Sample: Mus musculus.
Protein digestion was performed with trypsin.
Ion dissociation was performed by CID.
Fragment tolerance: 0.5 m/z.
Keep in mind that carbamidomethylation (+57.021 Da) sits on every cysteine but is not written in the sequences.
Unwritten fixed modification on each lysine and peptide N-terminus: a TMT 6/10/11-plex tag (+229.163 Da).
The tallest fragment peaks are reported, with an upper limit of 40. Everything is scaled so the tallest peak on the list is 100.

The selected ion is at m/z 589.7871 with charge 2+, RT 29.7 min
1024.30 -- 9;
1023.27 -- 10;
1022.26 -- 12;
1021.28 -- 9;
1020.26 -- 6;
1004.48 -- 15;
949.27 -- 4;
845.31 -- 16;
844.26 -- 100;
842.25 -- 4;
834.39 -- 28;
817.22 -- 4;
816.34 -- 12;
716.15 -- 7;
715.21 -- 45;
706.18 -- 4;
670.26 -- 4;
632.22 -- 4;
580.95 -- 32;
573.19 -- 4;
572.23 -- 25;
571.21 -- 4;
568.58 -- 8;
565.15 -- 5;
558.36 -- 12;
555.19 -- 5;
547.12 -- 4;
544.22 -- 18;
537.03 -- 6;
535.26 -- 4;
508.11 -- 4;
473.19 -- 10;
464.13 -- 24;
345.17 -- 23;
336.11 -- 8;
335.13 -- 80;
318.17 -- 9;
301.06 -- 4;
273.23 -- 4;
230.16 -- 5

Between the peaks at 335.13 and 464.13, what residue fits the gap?
A difference of 129.00 is observed; it matches glutamate (E), residue mass 129.04.

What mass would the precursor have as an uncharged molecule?
M = (m/z − 1.00728) × 2 = 1177.560 Da.

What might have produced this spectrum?
1. DQLEECR, probability 95%

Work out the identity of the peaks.
335.13 → y(2)
464.13 → y(3)
706.18 → y(5)
834.39 → y(6)
345.17 → b(1)
473.19 → b(2)
715.21 → b(4)
844.26 → b(5)
1004.48 → b(6)
318.17 → y(2)-NH3
816.34 → y(6)-H2O
558.36 → a(3)
580.95 → parent-H2O++
716.15 → b(4) isotope
845.31 → b(5) isotope

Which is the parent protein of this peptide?
Exocyst complex component 5 (Exoc5, Q3TPX4), residues 290 to 296.